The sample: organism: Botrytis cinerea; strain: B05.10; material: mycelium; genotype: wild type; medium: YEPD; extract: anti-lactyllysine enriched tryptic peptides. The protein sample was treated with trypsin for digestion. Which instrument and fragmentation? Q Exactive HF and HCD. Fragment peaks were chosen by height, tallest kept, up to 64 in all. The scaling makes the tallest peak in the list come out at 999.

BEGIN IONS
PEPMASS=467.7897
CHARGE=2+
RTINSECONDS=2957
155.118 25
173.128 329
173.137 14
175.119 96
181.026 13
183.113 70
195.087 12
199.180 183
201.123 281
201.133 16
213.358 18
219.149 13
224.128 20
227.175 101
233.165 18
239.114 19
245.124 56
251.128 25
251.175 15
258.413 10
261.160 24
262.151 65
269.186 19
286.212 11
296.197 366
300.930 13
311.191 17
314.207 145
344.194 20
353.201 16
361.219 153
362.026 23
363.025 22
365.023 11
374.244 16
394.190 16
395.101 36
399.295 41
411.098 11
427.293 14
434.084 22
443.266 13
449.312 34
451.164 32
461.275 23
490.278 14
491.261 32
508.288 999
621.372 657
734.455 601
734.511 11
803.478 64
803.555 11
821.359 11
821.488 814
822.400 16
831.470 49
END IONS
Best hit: ISLIFVSR
Confidence: 99%
Could also be: nothing close
Modifications: none
Theoretical neutral mass: 933.5648 Da
Share of listed intensity explained: 90%
Bond coverage: 7 of 7
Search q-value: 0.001
Precursor neutral mass: 933.565 Da
Assigned peaks:
mz,ion
508.288,y4
821.488,y7
621.372,y5
734.455,y6
296.197,b3-18
173.128,a2
201.123,b2
199.180,int(LI-28)
361.219,y3
314.207,b3
227.175,int(LI)
175.119,y1
183.113,b2-18
262.151,y2
803.478,y7-18
245.124,y2-17
399.295,a4
491.261,y4-17
261.160,int(IF)
461.275,int(SLIF)
344.194,y3-17
233.165,int(IF-28)
311.191,y5^2
374.244,int(LIF)
427.293,b4
490.278,y4-18
286.212,a3